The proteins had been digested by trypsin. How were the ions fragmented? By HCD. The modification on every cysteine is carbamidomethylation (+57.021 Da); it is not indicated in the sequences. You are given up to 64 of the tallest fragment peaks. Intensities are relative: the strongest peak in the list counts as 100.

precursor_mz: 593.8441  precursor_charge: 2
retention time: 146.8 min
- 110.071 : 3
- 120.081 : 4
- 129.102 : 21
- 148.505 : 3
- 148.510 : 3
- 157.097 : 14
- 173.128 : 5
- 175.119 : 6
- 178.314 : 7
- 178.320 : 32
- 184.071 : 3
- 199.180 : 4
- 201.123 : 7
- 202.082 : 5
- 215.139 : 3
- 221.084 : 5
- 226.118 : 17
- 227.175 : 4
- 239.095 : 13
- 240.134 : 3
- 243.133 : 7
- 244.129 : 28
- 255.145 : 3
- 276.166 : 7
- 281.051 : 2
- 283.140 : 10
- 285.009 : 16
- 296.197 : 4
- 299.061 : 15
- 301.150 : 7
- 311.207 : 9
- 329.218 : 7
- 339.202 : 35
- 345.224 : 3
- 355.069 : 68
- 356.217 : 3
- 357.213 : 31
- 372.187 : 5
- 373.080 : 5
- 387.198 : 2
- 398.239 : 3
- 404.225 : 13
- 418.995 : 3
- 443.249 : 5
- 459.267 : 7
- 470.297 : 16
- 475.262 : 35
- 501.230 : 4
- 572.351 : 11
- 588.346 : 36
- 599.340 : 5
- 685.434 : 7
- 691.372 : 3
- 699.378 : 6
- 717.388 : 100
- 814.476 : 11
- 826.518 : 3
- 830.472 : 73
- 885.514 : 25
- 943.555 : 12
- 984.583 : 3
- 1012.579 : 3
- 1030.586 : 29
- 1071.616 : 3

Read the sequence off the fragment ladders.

Converting the precursor at m/z 593.8441 (2+) to neutral mass gives 1185.674 Da.

y series read C-terminus first; origin at water plus a proton (19.018):
y1 175.119: +156.101 = R
y2 276.166: +101.047 = T
y3 404.225: +128.059 = Q
y4 475.262: +71.037 = A
y5 588.346: +113.084 = L/I
y6 717.388: +129.042 = E
y7 830.472: +113.084 = L/I
y8 943.555: +113.083 = L/I
y9 1030.586: +87.031 = S
From the last y ion up to MH+: 156.09 = a gap that could be R, or G + V

b series, N-terminal end first, starting from the mass of a proton (1.007):
b(n) 157.097: +156.090 = a gap that could be R, or G + V
b(n) 244.129: +87.032 = S
b(n) 357.213: +113.084 = L/I
b(n) 470.297: +113.084 = L/I
b(n) 599.340: +129.043 = E

Putting the steps together: [gap 156.090]SLLELAQTR. This is not a full sequence. L stands for leucine or isoleucine, which have the same mass.

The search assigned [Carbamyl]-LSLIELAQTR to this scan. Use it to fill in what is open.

[Carbamyl]-L weighs 156.090, for the gap of 156.090.
The peptide's calculated mass is 1185.672 Da.

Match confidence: 0.90
What each peak is: {"129.102": "a1", "157.097": "b1", "173.128": "internal-SL-CO", "175.119": "y1", "199.180": "internal-LI-CO", "201.123": "internal-SL", "215.139": "internal-IE-CO", "226.118": "b2-H2O", "227.175": "internal-LI", "243.133": "internal-IE", "244.129": "b2", "276.166": "y2", "283.140": "internal-AQT-H2O", "301.150": "internal-AQT", "329.218": "a3", "339.202": "b3-H2O", "356.217": "internal-LIE", "357.213": "b3", "387.198": "y3-NH3", "404.225": "y3", "443.249": "internal-SLIE", "470.297": "b4", "475.262": "y4", "588.346": "y5", "599.340": "b5", "699.378": "y6-H2O", "717.388": "y6", "830.472": "y7", "943.555": "y8", "1030.586": "y9"}